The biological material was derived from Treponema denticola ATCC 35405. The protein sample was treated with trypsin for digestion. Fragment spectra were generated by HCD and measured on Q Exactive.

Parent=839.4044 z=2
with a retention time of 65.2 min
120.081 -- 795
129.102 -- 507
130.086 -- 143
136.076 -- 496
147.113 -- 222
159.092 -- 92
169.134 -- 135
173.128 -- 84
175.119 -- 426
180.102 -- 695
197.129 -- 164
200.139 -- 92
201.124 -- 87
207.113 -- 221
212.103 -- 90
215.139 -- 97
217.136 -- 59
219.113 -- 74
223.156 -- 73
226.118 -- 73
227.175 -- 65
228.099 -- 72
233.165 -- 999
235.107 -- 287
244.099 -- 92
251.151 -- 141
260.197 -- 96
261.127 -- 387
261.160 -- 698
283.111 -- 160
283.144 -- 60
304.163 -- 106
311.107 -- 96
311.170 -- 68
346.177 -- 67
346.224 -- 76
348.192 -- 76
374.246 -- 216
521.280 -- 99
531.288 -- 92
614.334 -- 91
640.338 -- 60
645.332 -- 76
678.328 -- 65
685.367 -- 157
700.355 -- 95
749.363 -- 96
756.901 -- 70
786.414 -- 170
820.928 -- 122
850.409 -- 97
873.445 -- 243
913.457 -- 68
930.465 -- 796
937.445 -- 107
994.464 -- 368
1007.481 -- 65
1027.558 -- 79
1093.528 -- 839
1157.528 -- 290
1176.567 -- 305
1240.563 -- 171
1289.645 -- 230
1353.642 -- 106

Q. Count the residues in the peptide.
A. 14 residues long.

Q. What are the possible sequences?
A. FILM[Oxidation]YGSTAM[Oxidation]NIER
P(correct): 0.99

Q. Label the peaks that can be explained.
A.
120.081,Imm-F
136.076,Imm-Y
175.119,y1
233.165,a2
261.160,b2
304.163,y2
374.246,b3
521.280,b4
531.288,y4
678.328,y5
685.367,y6-64
749.363,y6
786.414,y7-64
850.409,y7
873.445,y8-64
930.465,y9-64
937.445,y8
994.464,y9
1093.528,y10-64
1157.528,y10
1240.563,y11-64
1353.642,y12-64